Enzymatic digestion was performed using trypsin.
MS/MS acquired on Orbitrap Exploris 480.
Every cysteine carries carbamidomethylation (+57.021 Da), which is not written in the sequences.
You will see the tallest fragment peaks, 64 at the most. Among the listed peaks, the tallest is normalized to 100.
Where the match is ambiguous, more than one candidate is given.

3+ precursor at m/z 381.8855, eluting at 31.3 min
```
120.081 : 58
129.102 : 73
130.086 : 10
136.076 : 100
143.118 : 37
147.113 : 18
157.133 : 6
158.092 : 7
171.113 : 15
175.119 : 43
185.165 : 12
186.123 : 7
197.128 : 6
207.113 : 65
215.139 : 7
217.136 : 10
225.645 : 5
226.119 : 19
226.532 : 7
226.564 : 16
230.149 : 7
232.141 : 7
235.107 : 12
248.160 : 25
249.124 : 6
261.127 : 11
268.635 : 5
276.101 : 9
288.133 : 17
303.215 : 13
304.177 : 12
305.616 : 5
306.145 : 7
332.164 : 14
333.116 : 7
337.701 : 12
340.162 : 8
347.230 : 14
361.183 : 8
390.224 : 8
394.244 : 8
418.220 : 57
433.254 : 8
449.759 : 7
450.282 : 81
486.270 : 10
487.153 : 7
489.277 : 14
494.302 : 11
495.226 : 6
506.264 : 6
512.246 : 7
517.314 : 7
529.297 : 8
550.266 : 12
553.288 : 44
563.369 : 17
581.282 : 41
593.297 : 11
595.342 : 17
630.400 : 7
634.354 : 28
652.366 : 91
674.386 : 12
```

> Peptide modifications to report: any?
The answer is no.

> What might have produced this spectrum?
RFNYIFKR
Match confidence: near certain

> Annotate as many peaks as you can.
136.076 = Y immonium | 450.282 = y3 | 120.081 = F immonium | 418.220 = b3 | 553.288 = a4 | 175.119 = y1 | 581.282 = b4 | 563.369 = y4 | 303.215 = y2 | 304.177 = b2 | 433.254 = y3-NH3 | 390.224 = a3 | 158.092 = y1-NH3 | 225.645 = y3++

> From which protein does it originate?
Tryptophan--tRNA ligase (Ferpe_1523, H9UDJ8), residues 162 to 169.

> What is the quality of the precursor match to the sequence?
Theoretical m/z = 381.8856, thus error = -0.2 ppm.

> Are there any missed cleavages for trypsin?
Uncut after R1 and K7; total 2.

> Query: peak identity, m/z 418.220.
The identity of the m/z 418.220 peak is b3: the first 3 residues (RFN), charge 1+.